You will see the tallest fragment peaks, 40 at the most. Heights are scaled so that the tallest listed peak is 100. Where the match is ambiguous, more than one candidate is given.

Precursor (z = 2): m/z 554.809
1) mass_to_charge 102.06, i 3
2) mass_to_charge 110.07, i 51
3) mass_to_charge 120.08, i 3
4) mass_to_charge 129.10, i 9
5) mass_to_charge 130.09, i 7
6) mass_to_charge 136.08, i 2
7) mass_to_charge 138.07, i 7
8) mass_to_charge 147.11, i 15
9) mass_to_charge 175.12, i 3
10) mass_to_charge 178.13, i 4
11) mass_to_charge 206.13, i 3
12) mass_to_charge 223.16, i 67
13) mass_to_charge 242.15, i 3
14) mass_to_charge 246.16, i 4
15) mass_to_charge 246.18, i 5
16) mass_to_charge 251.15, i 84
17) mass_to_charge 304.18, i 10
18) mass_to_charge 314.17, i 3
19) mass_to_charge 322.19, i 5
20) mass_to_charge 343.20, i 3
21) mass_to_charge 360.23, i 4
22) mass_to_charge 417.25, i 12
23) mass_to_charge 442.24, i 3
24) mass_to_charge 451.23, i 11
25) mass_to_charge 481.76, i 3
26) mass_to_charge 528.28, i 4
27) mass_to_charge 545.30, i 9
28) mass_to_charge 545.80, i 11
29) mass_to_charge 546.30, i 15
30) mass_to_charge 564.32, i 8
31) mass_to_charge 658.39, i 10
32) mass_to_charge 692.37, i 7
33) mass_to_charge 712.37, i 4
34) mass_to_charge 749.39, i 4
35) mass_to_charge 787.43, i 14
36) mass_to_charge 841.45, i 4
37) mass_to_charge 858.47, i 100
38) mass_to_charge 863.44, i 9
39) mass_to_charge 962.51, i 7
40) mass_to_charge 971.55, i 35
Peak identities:
102.06	imm E
110.07	imm H
129.10	y1-H2O
130.09	y1-NH3
147.11	y1
223.16	a2
242.15	IQ internal
246.18	y2
251.15	b2
304.18	b3-H2O
314.17	LAE internal
322.19	b3
343.20	y3-NH3
360.23	y3
417.25	y4
451.23	b4
481.76	b9(2+)
528.28	y5-NH3
545.30	y5
545.80	precursor-H2O(2+)
546.30	precursor-NH3(2+)
564.32	b5
658.39	y6
692.37	b6
749.39	b7
787.43	y7
841.45	y8-NH3
858.47	y8
863.44	b8
962.51	b9
971.55	y9
Candidates, best first:
1) HLAEIQGNVK (0.99)
Modified residues: none; Chemical formula: C48H81N15O15; Share of listed intensity explained: 94%; Bonds covered: 9 of 9; Source protein: Testis-specific gene 10 protein (TSGA10, Q9BZW7); Location: 46-55; Species: Homo sapiens; Order not shown by the fragments: none

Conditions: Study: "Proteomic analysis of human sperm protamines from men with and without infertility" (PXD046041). The sample was sourced from Homo sapiens. Sample conditions: material: sperm; extract: acid-extracted protamines, gel bands of protamine 1 and 2. The proteins underwent trypsin digestion. Recorded on Orbitrap Fusion Lumos.